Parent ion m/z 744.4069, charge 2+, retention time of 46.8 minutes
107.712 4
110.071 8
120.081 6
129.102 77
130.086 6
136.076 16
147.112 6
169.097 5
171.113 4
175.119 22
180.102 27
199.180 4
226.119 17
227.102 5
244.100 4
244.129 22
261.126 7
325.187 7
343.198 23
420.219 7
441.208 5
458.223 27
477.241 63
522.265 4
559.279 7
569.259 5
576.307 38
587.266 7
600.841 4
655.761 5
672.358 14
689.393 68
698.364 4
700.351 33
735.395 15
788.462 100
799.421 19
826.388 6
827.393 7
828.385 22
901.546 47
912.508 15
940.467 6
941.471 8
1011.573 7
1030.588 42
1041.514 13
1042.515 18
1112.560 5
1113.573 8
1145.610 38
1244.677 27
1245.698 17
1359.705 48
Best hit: KDVDEIVLVGGSTR (99%)
Molecular formula: C63H110N18O23; Theoretical neutral mass: 1486.7991 Da; Precursor mass error: +0.1 ppm; Share of listed intensity explained: 71%; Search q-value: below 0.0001; From protein: Delta-aminolevulinic acid dehydratase (100120866, A0A7M7G5S9); Protein positions: 660-673; Order not shown by the fragments: G11-T13
Peak annotations: {"175.119": "y1", "420.219": "y4", "477.241": "y5", "576.307": "y6", "689.393": "y7", "788.462": "y8", "901.546": "y9", "1030.588": "y10", "1145.610": "y11", "1244.677": "y12", "1359.705": "y13", "244.129": "b2", "343.198": "b3", "458.223": "b4", "587.266": "b5", "700.351": "b6", "799.421": "b7", "912.508": "b8", "1011.573": "b9", "559.279": "y6-NH3", "226.119": "b2-H2O", "227.102": "b2-NH3", "325.187": "b3-H2O", "569.259": "b5-H2O", "672.358": "a6", "735.395": "parent-H2O²⁺"}

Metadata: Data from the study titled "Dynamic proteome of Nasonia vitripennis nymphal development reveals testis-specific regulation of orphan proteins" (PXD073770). The analysed material came from Nasonia vitripennis. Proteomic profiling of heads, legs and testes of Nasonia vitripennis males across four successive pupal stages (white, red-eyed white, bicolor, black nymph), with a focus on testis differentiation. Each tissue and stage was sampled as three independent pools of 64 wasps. enzyme=trypsin. Instrument of acquisition: Q Exactive HF.